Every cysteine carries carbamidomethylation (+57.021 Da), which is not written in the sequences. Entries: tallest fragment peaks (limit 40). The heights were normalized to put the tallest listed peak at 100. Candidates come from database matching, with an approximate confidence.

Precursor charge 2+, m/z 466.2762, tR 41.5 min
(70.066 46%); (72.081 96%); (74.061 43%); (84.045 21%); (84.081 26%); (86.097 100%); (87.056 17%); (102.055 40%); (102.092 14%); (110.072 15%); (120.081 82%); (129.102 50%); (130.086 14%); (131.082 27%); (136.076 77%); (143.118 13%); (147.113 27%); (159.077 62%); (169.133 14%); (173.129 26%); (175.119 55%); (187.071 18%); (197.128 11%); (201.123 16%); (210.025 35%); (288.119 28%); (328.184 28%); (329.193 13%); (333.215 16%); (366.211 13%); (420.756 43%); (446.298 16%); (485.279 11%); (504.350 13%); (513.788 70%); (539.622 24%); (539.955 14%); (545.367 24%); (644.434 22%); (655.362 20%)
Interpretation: TGEVVLSVK [0.99]
Modified residues: none
Calculated mass: 930.5386 Da
Species: Ectocarpus siliculosus
Observed mass: 930.538 Da
Stretches of unproven order: T1-G2, S7-V8
Assignments: 147.11 y1 | 333.22 y3 | 446.30 y4 | 545.37 y5 | 644.43 y6 | 159.08 b2 | 288.12 b3 | 129.10 y1-H2O | 130.09 y1-NH3 | 74.06 a1 | 131.08 a2 | 328.18 internal-EVV | 72.08 immonium V | 84.05 immonium E-H2O | 84.08 immonium K-NH3 | 86.10 immonium L/I | 102.06 immonium E

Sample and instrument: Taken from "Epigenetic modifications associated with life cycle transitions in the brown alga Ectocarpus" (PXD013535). Species: Ectocarpus siliculosus. Recorded for this sample: strain: Ec32; material: histones from isolated nuclei; extract: acid-extracted histones, SDS-PAGE gel band, protease digest. The digesting enzyme was trypsin. Spectra were acquired by HCD fragmentation; the instrument was Q Exactive HF-X.